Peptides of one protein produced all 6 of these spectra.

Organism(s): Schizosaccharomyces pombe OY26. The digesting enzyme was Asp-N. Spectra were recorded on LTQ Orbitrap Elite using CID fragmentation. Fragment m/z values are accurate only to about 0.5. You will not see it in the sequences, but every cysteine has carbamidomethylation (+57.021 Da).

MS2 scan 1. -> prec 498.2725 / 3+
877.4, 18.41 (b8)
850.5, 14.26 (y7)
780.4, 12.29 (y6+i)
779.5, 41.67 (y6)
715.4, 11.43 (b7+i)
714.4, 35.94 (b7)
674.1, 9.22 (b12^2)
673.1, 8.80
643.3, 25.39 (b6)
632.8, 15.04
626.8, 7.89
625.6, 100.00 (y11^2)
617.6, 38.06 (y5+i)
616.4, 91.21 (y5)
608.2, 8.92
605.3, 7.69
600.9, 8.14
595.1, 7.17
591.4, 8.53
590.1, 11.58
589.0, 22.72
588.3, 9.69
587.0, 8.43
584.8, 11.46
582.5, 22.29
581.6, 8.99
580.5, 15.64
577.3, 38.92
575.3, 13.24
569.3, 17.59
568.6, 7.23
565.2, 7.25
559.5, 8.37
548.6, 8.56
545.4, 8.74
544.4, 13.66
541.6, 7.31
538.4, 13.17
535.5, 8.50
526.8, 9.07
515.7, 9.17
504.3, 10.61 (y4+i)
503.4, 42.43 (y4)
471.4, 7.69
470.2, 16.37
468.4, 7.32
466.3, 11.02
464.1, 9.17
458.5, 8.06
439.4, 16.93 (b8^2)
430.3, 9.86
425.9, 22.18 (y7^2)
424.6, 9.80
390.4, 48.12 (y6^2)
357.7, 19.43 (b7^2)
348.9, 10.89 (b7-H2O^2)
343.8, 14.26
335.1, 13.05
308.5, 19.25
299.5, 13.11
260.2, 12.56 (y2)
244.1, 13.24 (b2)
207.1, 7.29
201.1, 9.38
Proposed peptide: DQTKAVAYLNEIK [99%]

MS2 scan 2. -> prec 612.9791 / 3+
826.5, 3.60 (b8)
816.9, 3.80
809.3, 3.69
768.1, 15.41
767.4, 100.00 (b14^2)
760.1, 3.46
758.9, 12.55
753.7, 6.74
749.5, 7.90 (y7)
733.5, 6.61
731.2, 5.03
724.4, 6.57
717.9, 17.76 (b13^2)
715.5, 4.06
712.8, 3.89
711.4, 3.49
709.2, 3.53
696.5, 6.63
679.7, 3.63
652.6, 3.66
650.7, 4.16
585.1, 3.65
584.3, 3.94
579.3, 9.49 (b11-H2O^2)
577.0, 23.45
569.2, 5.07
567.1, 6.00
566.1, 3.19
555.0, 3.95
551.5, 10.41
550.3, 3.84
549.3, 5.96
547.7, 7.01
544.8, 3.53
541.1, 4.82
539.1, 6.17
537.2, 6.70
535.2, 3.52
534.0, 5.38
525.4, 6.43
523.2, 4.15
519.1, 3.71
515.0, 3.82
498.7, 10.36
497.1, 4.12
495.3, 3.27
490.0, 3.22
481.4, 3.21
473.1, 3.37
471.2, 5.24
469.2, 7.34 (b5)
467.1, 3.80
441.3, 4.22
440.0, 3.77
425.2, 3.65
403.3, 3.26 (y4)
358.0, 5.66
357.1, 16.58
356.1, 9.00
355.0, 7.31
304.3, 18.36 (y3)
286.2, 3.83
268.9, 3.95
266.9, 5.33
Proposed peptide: DANAPLMIYVSKMVPTS [99%]

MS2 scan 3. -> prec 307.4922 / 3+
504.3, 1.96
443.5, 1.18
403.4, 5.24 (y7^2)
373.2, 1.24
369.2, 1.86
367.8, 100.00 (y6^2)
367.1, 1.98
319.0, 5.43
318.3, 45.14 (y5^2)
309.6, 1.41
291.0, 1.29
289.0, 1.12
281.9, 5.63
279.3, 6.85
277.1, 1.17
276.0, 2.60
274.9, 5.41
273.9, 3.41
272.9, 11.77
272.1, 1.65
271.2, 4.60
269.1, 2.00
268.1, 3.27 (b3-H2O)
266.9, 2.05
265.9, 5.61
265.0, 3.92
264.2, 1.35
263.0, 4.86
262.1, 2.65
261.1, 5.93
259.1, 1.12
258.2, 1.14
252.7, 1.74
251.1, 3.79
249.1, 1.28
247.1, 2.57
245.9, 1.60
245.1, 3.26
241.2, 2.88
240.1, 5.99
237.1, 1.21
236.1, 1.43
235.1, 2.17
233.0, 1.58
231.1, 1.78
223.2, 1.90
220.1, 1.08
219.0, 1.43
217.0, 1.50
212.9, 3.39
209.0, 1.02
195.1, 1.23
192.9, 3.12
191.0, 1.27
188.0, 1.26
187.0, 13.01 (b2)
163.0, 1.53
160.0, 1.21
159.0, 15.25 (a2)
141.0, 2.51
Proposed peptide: DAVMNSRK [99%]

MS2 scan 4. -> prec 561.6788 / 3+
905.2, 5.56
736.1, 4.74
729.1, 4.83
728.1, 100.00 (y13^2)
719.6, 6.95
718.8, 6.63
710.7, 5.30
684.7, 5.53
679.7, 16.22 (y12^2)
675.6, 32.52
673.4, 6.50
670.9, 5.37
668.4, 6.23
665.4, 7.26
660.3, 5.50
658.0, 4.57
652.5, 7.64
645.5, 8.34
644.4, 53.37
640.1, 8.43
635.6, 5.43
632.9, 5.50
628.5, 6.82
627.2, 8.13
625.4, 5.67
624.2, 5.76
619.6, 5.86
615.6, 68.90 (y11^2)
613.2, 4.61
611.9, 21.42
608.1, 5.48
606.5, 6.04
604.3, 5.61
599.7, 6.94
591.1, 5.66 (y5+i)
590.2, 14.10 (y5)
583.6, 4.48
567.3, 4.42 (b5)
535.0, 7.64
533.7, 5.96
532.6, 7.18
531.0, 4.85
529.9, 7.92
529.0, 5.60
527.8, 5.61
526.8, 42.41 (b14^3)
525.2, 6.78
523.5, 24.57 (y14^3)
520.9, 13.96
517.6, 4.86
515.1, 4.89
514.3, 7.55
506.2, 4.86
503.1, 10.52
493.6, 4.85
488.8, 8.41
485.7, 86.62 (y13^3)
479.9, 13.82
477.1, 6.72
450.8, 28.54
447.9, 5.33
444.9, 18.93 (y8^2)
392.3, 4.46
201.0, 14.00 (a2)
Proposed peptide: DLPKLVEGLKRLSKS [99%]

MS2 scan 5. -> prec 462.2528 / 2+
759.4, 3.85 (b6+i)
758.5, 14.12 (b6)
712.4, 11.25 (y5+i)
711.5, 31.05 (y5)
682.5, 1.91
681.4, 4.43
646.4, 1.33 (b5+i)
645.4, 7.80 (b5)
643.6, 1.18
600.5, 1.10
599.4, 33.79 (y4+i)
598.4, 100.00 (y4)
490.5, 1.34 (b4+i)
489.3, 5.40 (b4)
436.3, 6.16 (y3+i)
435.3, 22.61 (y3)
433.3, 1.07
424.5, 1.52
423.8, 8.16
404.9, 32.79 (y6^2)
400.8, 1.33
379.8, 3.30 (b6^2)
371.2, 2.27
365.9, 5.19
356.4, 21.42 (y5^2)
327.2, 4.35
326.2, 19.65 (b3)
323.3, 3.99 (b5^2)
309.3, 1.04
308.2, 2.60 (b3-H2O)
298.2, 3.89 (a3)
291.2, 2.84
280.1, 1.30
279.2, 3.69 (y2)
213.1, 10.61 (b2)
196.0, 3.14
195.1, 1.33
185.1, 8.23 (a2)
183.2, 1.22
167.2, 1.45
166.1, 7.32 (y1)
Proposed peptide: DPIYRIF [99%]

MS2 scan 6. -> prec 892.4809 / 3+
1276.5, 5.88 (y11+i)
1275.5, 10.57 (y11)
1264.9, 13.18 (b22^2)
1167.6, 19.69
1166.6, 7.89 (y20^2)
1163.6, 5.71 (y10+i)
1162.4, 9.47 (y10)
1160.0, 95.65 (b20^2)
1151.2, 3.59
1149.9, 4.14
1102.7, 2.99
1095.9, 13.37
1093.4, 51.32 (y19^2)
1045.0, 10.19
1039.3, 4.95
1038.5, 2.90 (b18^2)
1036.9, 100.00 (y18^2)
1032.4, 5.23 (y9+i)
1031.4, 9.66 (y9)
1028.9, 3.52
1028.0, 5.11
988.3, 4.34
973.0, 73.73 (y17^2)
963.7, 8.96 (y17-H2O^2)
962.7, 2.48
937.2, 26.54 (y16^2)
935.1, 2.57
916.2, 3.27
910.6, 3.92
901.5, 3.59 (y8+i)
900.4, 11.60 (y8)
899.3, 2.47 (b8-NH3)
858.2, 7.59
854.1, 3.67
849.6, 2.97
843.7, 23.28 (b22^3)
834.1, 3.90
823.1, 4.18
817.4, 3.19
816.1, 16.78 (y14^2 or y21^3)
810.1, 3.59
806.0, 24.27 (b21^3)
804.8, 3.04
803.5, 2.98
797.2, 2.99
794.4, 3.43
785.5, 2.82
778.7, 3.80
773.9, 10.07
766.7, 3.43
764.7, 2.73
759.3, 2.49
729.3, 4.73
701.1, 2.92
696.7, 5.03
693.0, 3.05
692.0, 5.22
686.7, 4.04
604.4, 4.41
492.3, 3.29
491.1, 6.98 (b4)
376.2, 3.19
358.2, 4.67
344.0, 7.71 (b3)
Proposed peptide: DDLFIKAIQRTVLMMGSRIEPIE [99%]

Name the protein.
Elongation factor 2 (eft201, O14460).

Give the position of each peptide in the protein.
DPIYRIF (279-285), DAVMNSRK (286-293), DANAPLMIYVSKMVPTS (373-389), DDLFIKAIQRTVLMMGSRIEPIE (424-446), DLPKLVEGLKRLSKS (500-514), DQTKAVAYLNEIK (648-660).

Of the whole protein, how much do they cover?
In residues: 83 of 842, or 10%.